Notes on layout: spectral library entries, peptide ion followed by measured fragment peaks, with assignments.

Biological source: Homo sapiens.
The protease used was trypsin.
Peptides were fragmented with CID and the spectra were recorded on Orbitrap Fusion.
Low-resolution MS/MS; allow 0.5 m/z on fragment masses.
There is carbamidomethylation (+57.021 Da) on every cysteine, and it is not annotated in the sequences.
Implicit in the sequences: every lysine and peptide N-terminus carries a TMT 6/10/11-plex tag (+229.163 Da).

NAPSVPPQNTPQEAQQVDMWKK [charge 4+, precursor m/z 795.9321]
376.26/388 y1
473.37/304
488.47/803
530.27/228
538.37/344
582.87/280
618.56/1436 b10²⁺
629.58/257
633.08/198
649.56/1317 y12³⁺
659.41/186
660.49/399
663.33/214
667.65/201
677.13/281
680.34/218
683.19/280
696.32/352
697.11/186
698.35/3623 b5
699.51/1086 b5 iso1
700.94/209
706.34/189
715.11/465
718.47/216
721.40/342
725.04/217
726.17/222
730.16/463
732.14/218
746.09/378
748.77/205
752.01/376
753.89/463
754.81/200
755.69/735
757.27/205
759.30/486
760.93/1593 y8²⁺
764.12/597
765.27/205
766.19/219
767.16/218
767.87/243
768.72/525
769.65/532
770.49/196
771.27/332
771.99/222
772.75/345
773.43/218
774.64/1912
775.99/452
776.92/232
778.14/775
779.90/1821
781.39/452
782.31/345
782.97/259
784.10/778
785.37/312
787.24/1403
822.77/2549
828.77/10000 y17³⁺
835.34/365
849.42/194
855.83/296
858.22/196
861.20/269
863.98/314
880.60/231
900.14/201
903.34/200
905.34/242
911.91/227
920.26/186
926.36/204
929.51/186
931.59/193
938.08/787
944.37/271
945.40/183
948.58/328
955.48/213
957.20/186
973.17/1133
973.93/2104 y12²⁺
975.18/315
1008.79/187
1009.58/183
1081.05/332 y14²⁺
1082.40/238
1115.89/199
1185.31/256
1194.19/469
1233.37/214
1433.68/250
1434.71/274
1435.69/265
1436.71/249
Probability: 0.90

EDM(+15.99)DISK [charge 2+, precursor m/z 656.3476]
272.33/169
359.37/135
376.44/139 y1
463.53/234 y2
474.55/727 b2
576.85/1085 y3
592.51/200
603.02/557
615.67/229
618.43/111
621.40/108
624.70/10000
640.10/102
647.38/504 p-H2O²⁺
672.30/379
736.27/459 b4
774.51/405
838.28/242
889.31/118
1040.15/251
1090.20/119
1092.21/122
1093.38/151
1154.20/100
1157.25/112
Probability: 0.99